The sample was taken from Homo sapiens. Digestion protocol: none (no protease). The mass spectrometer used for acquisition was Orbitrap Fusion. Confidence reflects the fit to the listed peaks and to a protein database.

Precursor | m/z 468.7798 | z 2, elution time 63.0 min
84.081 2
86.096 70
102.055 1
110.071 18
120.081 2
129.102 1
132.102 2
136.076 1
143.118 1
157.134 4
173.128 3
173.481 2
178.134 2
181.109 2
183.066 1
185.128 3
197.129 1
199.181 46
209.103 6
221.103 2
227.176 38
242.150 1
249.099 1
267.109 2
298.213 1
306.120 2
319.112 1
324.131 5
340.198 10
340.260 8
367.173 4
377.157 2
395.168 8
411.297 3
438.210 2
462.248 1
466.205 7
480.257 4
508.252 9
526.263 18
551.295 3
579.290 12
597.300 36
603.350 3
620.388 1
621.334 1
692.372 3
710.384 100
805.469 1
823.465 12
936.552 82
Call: LLLAGEHAL
Probability: 0.99
Not ruled out: none
Elemental formula: C43H73N11O12
Theoretical neutral mass: 935.5440 Da
Error: +1.1 ppm
Cleavages seen: 6 of 8
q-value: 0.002
Source protein: HMG box transcription factor BBX (BBX, Q8WY36)
Position in protein: 211-219
Organism: Homo sapiens
Observed mass: 935.545 Da
What each peak is: 710.384 -> y7, 936.552 -> p, 86.096 -> Imm-L/I, 199.181 -> a2, 227.176 -> b2, 597.300 -> y6, 526.263 -> y5, 110.071 -> Imm-H, 579.290 -> y6-H2O, 823.465 -> y8, 340.198 -> y3, 508.252 -> y5-H2O, 395.168 -> int. AGEH, 340.260 -> b3, 209.103 -> int. HA, 324.131 -> int. GEH, 692.372 -> y7-H2O, 185.128 -> y2-H2O, 411.297 -> b4, 267.109 -> int. EH, 306.120 -> int. GEH-H2O, 181.109 -> int. HA-CO, 132.102 -> y1, 102.055 -> Imm-E, 249.099 -> int. EH-H2O, 298.213 -> int. LLA, 242.150 -> int. LAG